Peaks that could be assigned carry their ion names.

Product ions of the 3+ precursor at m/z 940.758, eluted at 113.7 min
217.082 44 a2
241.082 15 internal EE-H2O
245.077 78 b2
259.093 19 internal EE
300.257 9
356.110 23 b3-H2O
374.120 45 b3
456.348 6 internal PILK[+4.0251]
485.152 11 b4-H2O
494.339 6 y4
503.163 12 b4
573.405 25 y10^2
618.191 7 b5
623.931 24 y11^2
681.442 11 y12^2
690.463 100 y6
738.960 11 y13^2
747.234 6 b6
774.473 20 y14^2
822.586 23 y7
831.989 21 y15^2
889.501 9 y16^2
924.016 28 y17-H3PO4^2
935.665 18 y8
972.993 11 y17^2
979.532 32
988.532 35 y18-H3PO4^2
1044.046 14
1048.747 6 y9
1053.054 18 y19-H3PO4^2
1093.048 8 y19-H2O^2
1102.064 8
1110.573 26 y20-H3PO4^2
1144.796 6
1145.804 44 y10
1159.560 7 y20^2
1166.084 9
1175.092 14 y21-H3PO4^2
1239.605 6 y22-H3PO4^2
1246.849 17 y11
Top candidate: DEEEDEES[+79.9663]DDADDTPILK[+4.0251]PVSLLR[+6.0201]
Certainty: secure
Modifications: phosphorylation on S8, a SILAC label on K18 and a heavy SILAC label on R24
Molecular formula: C107[13C]6H177[2H]4N28O53P
Theoretical neutral mass: 2819.2519 Da
Explained intensity: 91%
Source protein: Histone acetyltransferase KAT6A (KAT6A, Q92794)
Residues: 1106-1129
Protein's organism: Homo sapiens
Precursor neutral mass: 2819.252 Da

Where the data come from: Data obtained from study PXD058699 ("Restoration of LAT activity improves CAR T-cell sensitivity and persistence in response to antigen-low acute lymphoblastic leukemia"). The sample is from Homo sapiens. Peptides were produced with trypsin as the protease. Which instrument and fragmentation? Q Exactive HF-X and HCD.